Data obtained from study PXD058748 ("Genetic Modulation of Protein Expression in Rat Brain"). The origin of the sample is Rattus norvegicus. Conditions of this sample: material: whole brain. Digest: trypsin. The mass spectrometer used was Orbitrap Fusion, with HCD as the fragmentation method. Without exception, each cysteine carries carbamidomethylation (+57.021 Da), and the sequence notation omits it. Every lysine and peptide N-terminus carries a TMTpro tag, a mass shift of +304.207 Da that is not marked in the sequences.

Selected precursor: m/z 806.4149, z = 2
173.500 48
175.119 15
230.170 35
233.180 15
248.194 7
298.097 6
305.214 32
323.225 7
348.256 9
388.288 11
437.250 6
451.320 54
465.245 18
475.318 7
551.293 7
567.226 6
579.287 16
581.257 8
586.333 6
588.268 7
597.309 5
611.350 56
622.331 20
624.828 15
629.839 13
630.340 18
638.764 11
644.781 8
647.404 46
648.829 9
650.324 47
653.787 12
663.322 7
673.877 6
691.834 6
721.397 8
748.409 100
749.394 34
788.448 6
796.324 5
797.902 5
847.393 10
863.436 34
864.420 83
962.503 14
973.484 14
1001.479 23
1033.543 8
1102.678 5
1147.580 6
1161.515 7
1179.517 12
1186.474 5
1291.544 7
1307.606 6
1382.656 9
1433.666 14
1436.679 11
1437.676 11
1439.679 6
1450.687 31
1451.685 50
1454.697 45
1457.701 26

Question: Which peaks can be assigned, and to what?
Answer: 451.320 y1, 611.350 y2, 748.409 y3, 863.436 y4, 962.503 y5, 1033.543 y6, 1147.580 y7, 465.245 b1, 579.287 b2, 650.324 b3, 749.394 b4, 864.420 b5, 1001.479 b6, 1161.515 b7, 581.257 b7^2, 847.393 b5-NH3, 437.250 a1, 551.293 a2, 622.331 a3, 721.397 a4, 973.484 a6, 797.902 prec-NH3^2, 298.097 internal HC, 305.214 tag ion

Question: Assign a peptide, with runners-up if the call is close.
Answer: CNAVDHCK [0.99]

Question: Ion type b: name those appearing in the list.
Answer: b1, b2, b3, b4, b5, b6 and b7.

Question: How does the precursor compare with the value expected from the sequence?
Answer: Theory gives m/z 806.4150; the error is then -0.1 ppm.